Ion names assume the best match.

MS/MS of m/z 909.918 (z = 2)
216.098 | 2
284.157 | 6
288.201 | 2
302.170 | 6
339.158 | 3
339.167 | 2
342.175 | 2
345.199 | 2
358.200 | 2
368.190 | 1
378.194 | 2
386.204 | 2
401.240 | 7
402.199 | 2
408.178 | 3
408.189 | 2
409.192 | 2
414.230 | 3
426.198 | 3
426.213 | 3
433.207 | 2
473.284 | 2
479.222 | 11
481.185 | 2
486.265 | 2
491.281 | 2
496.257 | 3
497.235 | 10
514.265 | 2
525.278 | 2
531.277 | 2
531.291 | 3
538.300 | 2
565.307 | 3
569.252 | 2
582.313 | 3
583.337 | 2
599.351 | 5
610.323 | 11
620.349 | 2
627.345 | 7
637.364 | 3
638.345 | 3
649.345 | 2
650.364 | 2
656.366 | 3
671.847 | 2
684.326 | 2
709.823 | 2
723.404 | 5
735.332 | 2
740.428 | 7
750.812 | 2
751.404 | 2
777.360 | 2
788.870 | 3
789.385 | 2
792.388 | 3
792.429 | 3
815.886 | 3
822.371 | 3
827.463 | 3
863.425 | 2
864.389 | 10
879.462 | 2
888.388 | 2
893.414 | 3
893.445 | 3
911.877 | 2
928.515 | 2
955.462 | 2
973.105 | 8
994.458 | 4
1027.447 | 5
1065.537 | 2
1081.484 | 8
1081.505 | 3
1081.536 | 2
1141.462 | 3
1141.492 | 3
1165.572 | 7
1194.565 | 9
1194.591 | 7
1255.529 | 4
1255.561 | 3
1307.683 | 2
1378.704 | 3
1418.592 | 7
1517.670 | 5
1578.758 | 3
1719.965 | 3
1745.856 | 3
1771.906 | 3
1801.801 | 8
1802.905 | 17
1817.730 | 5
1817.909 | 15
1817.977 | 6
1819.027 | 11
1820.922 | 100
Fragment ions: b3-H2O 284.16 | y2 288.20 | b3 302.17 | b4 401.24 | y4-NH3 514.27 | y4 531.29 | y12-NH3^2 750.81 | y6 777.36 | b7 792.39 | y13^2 815.89 | y7 864.39 | b8 955.46 | y8 1027.45 | y9 1141.49 | y10 1255.53 | y11 1418.59 | y12 1517.67
Candidates, best first: {"STIVYNNYSDMDQLR": 0.99}
Mods: none
Chemical formula: C77H119N21O28S
Calculated monoisotopic mass: 1817.8254 Da
Cleavages seen: 10 of 14
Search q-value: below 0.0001
From protein: Type II secretion pathway protein L (CCNA_00180, A0A0H3C657)
Order not shown by the fragments: S1-T2, D10-M11, D12-Q13, L14-R15

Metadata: Derived from Caulobacter vibrioides NA1000. Experimental condition: strain: NA1000; material: whole cells. Digestion of the proteins employed trypsin. Spectra were acquired on timsTOF Pro.